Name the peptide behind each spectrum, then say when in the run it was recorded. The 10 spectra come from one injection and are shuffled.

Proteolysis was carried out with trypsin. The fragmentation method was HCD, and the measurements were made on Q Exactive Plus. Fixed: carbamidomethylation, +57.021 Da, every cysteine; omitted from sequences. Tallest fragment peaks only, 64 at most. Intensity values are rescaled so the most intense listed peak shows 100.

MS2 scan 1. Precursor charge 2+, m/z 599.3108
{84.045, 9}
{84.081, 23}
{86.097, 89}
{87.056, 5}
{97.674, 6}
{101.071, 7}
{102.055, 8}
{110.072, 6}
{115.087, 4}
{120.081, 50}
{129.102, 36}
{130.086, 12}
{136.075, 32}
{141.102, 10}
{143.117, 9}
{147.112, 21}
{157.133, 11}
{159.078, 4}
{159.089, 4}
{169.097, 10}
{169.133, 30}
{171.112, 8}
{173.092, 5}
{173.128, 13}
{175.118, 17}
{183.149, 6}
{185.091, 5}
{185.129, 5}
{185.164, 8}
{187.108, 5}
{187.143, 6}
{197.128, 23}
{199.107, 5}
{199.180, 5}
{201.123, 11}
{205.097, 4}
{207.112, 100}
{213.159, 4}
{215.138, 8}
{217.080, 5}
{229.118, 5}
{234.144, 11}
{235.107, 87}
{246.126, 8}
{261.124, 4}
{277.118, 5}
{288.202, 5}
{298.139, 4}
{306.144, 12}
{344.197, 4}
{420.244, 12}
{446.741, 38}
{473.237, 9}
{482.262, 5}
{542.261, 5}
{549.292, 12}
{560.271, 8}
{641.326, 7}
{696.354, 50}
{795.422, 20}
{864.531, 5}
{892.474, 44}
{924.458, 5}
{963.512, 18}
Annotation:
- 84.045: E-H2O immonium
- 84.081: K-NH3 immonium
- 102.055: E immonium
- 120.081: F immonium
- 129.102: y_1-H2O
- 130.086: y_1-NH3
- 141.102: AP-CO internal
- 147.112: y_1
- 169.097: AP internal
- 169.133: PV-CO internal
- 187.108: SV internal
- 197.128: PV internal
- 207.112: a_2
- 217.080: ES internal
- 234.144: y_2
- 235.107: b_2
- 277.118: FE internal
- 306.144: b_3
- 344.197: PVF internal
- 420.244: y_4
- 446.741: y_8^2
- 473.237: PVFE internal
- 482.262: y_9^2
- 549.292: y_5
- 560.271: PVFES internal
- 696.354: y_6
- 795.422: y_7
- 892.474: y_8
- 963.512: y_9
Proposed peptides:
1. SFAPVFESVSK | confident
Retention time: 85.1 min

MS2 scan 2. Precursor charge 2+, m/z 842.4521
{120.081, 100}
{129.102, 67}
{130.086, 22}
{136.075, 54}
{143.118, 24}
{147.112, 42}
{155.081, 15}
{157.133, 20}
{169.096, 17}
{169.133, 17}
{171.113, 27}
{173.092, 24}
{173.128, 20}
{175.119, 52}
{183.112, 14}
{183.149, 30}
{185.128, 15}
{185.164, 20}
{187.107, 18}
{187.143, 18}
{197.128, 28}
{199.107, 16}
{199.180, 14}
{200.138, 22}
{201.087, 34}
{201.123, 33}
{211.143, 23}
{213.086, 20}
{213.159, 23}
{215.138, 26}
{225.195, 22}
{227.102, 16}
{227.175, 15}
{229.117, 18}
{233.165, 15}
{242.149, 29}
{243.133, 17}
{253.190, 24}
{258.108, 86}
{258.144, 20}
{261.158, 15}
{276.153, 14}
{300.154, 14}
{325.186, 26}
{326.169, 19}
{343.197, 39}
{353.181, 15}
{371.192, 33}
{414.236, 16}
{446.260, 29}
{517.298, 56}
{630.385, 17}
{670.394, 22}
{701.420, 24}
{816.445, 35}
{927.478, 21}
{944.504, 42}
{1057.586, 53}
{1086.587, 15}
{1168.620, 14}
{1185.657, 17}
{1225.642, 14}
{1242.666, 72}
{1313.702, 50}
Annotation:
- 129.102: y_1-H2O
- 130.086: y_1-NH3
- 143.118: GL-CO internal
- 147.112: y_1
- 157.133: LA-CO internal
- 171.113: GL internal
- 173.092: a_2
- 185.128: LA internal
- 201.087: b_2
- 215.138: LE-CO internal
- 242.149: QL internal
- 243.133: LE internal
- 258.108: b_3
- 258.144: y_2-H2O
- 276.153: y_2
- 300.154: EGL internal
- 343.197: a_4
- 353.181: b_4-H2O
- 371.192: b_4
- 446.260: y_4
- 517.298: y_5
- 630.385: y_6
- 701.420: y_7
- 816.445: y_8
- 927.478: y_9-NH3
- 944.504: y_9
- 1057.586: y_10
- 1168.620: y_11-NH3
- 1185.657: y_11
- 1225.642: y_12-NH3
- 1242.666: y_12
- 1313.702: y_13
Proposed peptides:
1. AEGLAGQLQDAIAGLEK | confident
Retention time: 116.2 min

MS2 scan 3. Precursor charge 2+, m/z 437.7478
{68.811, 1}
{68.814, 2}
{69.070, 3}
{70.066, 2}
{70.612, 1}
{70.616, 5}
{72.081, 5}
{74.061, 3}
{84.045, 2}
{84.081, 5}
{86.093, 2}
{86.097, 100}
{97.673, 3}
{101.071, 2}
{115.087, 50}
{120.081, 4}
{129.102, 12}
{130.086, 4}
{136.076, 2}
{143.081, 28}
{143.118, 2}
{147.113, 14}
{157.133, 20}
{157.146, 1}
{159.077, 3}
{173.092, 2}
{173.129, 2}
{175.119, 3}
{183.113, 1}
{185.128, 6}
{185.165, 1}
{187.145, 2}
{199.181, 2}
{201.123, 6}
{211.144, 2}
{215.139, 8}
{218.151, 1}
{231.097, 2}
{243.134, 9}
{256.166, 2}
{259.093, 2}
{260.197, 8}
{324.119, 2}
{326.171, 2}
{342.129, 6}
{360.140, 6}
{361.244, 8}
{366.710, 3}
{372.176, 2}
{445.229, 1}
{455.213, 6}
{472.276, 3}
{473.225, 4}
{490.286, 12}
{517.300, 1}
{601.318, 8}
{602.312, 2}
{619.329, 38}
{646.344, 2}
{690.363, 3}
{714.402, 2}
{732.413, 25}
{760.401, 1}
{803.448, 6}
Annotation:
- 74.061: T immonium
- 84.045: E-H2O immonium
- 84.081: K-NH3 immonium
- 86.097: L/I immonium
- 115.087: a_2
- 129.102: y_1-H2O
- 130.086: y_1-NH3
- 143.081: b_2
- 147.113: y_1
- 157.133: AI-CO internal
- 185.128: AI internal
- 187.145: TL-CO internal
- 215.139: TL internal
- 231.097: ET internal
- 243.134: IE internal
- 256.166: b_3
- 259.093: EE internal
- 260.197: y_2
- 342.129: EET-H2O internal
- 360.140: EET internal
- 361.244: y_3
- 366.710: y_6^2
- 372.176: IEE internal
- 472.276: y_4-H2O
- 473.225: IEET internal
- 490.286: y_4
- 601.318: y_5-H2O
- 619.329: y_5
- 714.402: y_6-H2O
- 732.413: y_6
- 803.448: y_7
Proposed peptides:
1. AAIEETLK | confident
Retention time: 36.0 min

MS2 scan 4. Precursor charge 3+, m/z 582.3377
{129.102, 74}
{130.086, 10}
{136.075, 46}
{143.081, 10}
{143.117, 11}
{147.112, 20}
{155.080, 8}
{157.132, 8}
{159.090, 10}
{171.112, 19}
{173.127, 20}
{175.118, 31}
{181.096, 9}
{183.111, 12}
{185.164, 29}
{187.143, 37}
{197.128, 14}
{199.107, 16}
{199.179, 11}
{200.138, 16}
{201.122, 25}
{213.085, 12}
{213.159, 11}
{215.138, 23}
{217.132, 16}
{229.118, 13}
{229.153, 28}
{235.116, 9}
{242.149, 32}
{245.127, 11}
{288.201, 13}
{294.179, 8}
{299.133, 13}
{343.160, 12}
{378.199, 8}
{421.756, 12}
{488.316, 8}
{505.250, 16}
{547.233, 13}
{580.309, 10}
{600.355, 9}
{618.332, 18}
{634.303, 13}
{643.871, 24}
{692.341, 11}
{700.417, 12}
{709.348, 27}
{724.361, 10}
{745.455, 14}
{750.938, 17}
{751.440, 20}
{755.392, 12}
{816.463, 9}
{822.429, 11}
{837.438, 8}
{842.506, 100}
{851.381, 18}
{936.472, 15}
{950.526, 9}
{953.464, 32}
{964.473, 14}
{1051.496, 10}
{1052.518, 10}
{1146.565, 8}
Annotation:
- 175.118: y_1
- 217.132: a_2
- 245.127: b_2
- 288.201: y_2
- 421.756: y_8^2
- 488.316: y_4
- 600.355: y_12^2
- 643.871: y_13^2
- 700.417: y_14^2
- 745.455: y_7
- 750.938: y_15^2
- 751.440: y_15^2 iso1
- 842.506: y_8
Proposed peptides:
1. FPTISGTAKPGTVVTLR | confident
Retention time: 87.2 min

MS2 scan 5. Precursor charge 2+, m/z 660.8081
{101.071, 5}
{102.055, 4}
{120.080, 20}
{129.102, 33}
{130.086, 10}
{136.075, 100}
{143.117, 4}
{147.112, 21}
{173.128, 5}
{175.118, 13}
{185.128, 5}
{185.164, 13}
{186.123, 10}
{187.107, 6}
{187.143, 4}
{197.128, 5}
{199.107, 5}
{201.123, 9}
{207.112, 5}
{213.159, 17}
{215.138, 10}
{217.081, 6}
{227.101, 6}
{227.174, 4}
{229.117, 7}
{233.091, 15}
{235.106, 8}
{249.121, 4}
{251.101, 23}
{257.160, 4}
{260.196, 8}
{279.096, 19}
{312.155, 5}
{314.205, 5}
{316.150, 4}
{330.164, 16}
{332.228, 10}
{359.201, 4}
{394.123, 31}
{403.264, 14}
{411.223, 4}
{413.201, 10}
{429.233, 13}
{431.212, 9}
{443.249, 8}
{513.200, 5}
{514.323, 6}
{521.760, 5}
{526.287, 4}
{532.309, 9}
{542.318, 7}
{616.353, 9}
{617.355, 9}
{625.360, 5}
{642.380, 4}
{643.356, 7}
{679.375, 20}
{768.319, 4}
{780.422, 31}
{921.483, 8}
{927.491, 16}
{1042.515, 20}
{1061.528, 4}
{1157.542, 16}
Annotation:
- 102.055: E immonium
- 120.080: F immonium
- 129.102: y_1-H2O
- 130.086: y_1-NH3
- 136.075: Y immonium
- 147.112: y_1
- 186.123: GK internal
- 249.121: FT internal
- 251.101: a_2
- 257.160: AGK internal
- 279.096: b_2
- 332.228: y_3
- 394.123: b_3
- 403.264: y_4
- 521.760: y_9^2
- 532.309: y_5
- 679.375: y_6
- 780.422: y_7
- 927.491: y_8
- 1042.515: y_9
- 1157.542: y_10
Proposed peptides:
1. YDDFTFEAGKK | confident
Retention time: 52.6 min

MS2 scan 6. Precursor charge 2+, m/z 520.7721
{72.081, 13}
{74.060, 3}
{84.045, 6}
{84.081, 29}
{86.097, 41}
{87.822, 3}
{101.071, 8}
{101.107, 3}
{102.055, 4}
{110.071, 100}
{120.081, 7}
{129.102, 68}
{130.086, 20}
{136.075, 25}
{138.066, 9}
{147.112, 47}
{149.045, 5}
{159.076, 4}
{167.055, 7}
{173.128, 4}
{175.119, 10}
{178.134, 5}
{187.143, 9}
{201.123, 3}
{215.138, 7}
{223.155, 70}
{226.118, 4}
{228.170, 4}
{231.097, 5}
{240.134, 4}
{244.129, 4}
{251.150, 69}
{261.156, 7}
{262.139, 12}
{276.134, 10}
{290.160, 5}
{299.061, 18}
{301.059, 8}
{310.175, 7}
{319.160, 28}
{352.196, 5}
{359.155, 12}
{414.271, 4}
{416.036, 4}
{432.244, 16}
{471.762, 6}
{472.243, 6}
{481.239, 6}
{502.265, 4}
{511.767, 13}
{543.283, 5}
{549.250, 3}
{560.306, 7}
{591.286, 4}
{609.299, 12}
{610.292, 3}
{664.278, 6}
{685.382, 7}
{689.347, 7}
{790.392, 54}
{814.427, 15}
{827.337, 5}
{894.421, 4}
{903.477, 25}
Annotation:
- 74.060: T immonium
- 84.045: E-H2O immonium
- 84.081: K-NH3 immonium
- 86.097: L/I immonium
- 101.071: Q immonium
- 101.107: K immonium
- 102.055: E immonium
- 110.071: H immonium
- 129.102: y_1-H2O
- 130.086: y_1-NH3
- 147.112: y_1
- 187.143: LT-CO internal
- 215.138: LT internal
- 223.155: a_2
- 231.097: TE internal
- 244.129: y_2-H2O
- 251.150: b_2
- 262.139: y_2
- 319.160: y_3
- 352.196: b_3
- 359.155: TEQ internal
- 432.244: y_4
- 481.239: b_4
- 511.767: prec-H2O^2
- 560.306: y_5
- 591.286: b_5-H2O
- 609.299: b_5
- 689.347: y_6
- 790.392: y_7
- 894.421: b_8
- 903.477: y_8
Proposed peptides:
1. HLTEQIGDK | confident
Retention time: 18.1 min

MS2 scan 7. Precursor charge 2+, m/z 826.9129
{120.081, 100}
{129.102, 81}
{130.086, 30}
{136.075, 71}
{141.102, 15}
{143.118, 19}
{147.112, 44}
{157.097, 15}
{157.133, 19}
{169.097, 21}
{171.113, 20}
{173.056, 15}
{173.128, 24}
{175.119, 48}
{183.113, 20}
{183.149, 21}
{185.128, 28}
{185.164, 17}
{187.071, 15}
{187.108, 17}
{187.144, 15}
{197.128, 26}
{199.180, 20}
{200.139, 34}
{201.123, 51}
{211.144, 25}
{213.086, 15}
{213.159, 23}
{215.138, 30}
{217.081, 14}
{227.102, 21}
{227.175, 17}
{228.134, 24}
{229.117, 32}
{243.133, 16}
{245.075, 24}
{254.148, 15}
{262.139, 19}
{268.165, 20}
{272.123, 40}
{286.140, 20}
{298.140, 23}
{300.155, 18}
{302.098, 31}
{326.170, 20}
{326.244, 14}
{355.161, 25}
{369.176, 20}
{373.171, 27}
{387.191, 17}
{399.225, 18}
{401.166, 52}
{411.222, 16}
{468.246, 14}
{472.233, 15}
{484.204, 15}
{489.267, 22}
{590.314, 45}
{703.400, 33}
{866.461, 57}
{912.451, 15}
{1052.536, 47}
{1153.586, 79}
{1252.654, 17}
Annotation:
- 129.102: a_2
- 130.086: y_1-NH3
- 136.075: Y immonium
- 147.112: y_1
- 157.097: b_2
- 262.139: y_2
- 272.123: b_3
- 302.098: GDE internal
- 373.171: a_4
- 401.166: b_4
- 489.267: y_4
- 590.314: y_5
- 703.400: y_6
- 866.461: y_7
- 1052.536: y_8
- 1153.586: y_9
- 1252.654: y_10
Proposed peptides:
1. VGDEVTWYLTNIDK | confident
Retention time: 106.0 min

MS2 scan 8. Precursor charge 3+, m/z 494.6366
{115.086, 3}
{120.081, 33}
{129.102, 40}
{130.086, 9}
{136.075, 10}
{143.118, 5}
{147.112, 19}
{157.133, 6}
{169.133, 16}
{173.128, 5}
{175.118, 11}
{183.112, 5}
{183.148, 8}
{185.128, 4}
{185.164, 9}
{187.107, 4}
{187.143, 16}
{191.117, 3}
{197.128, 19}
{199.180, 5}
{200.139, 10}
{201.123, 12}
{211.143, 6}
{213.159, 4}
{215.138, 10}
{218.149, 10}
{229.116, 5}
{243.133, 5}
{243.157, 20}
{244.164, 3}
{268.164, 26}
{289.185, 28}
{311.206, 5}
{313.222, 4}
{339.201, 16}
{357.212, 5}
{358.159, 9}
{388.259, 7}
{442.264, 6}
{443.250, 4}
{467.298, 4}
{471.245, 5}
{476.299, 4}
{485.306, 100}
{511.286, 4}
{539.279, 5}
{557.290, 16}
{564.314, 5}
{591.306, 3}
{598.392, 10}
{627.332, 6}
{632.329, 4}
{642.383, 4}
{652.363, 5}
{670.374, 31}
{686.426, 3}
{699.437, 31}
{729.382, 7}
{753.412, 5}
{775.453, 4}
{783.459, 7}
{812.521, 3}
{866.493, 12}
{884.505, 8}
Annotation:
- 129.102: y_1-H2O
- 130.086: y_1-NH3
- 147.112: y_1
- 169.133: PV-CO internal
- 183.112: b_2-NH3
- 183.148: IP-CO internal
- 187.143: LT-CO internal
- 197.128: PV internal
- 200.139: b_2
- 201.123: y_2-NH3
- 211.143: IP internal
- 215.138: LT internal
- 218.149: y_2
- 229.116: DI internal
- 243.133: LE internal
- 243.157: y_5^2
- 268.164: PVA internal
- 289.185: y_3
- 313.222: b_3
- 339.201: PVAA internal
- 358.159: LED internal
- 442.264: b_4
- 443.250: DILT internal
- 471.245: LEDI internal
- 485.306: y_5
- 539.279: b_5-H2O
- 557.290: b_5
- 598.392: y_6
- 642.383: a_6
- 652.363: b_6-H2O
- 670.374: b_6
- 699.437: y_7
- 783.459: b_7
- 812.521: y_8
- 866.493: b_8-H2O
- 884.505: b_8
Proposed peptides:
1. AKLEDILTIPVAAK | confident
Retention time: 101.7 min

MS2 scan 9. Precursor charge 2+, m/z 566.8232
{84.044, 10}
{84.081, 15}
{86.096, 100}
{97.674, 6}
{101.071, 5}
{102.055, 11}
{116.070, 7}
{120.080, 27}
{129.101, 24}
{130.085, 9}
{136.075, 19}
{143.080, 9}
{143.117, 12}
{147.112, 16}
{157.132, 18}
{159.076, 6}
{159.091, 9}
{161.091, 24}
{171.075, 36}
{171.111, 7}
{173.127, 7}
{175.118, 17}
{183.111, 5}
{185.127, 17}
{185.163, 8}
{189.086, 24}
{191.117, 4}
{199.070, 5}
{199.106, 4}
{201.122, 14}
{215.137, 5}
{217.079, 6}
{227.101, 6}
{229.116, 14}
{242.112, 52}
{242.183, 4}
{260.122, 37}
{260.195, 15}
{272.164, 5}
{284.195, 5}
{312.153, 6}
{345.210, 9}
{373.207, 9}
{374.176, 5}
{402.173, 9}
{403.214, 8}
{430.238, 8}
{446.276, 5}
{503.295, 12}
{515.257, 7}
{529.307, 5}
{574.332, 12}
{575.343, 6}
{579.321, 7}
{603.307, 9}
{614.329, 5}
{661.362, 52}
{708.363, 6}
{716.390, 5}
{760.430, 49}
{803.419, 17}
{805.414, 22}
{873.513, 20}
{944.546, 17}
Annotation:
- 84.081: K-NH3 immonium
- 86.096: L/I immonium
- 129.101: y_1-H2O
- 130.085: y_1-NH3
- 147.112: y_1
- 157.132: AI-CO internal
- 159.076: SA internal
- 159.091: W immonium
- 161.091: a_2
- 171.075: b_2-H2O
- 185.127: AI internal
- 189.086: b_2
- 242.112: b_3-H2O
- 242.183: y_2-H2O
- 260.122: b_3
- 260.195: y_2
- 284.195: AIV internal
- 345.210: a_4
- 373.207: b_4
- 402.173: SGAW internal
- 446.276: y_3
- 574.332: y_5
- 661.362: y_6
- 760.430: y_7
- 873.513: y_8
- 944.546: y_9
Proposed peptides:
1. TSAIVSGAWLK | confident
Retention time: 90.4 min

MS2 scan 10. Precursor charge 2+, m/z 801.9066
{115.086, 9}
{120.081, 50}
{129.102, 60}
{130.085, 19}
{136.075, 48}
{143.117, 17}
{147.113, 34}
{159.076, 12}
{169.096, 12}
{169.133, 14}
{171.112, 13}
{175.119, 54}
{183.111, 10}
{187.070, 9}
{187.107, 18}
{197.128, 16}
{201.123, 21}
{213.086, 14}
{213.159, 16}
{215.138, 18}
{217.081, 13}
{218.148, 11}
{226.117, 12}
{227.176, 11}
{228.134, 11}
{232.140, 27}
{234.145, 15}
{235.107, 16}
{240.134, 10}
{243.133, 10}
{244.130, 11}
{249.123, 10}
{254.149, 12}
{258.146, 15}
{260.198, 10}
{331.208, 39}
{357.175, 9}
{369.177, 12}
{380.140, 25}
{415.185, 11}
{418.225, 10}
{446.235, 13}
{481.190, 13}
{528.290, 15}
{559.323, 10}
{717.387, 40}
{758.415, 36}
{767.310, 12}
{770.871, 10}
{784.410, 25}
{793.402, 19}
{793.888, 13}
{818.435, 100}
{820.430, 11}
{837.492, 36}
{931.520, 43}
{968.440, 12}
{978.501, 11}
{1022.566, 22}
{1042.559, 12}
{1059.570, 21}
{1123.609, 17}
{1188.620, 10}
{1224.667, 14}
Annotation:
- 169.096: b_2-H2O
- 175.119: y_1
- 187.107: b_2
- 226.117: b_3-H2O
- 232.140: y_2
- 244.130: b_3
- 331.208: y_3
- 446.235: y_4
- 559.323: y_5
- 717.387: y_7
- 818.435: y_8
- 931.520: y_9
- 1042.559: y_10-NH3
- 1059.570: y_10
- 1188.620: y_11
Proposed peptides:
1. VSGGNEQITGTLDVGR | confident
Retention time: 64.9 min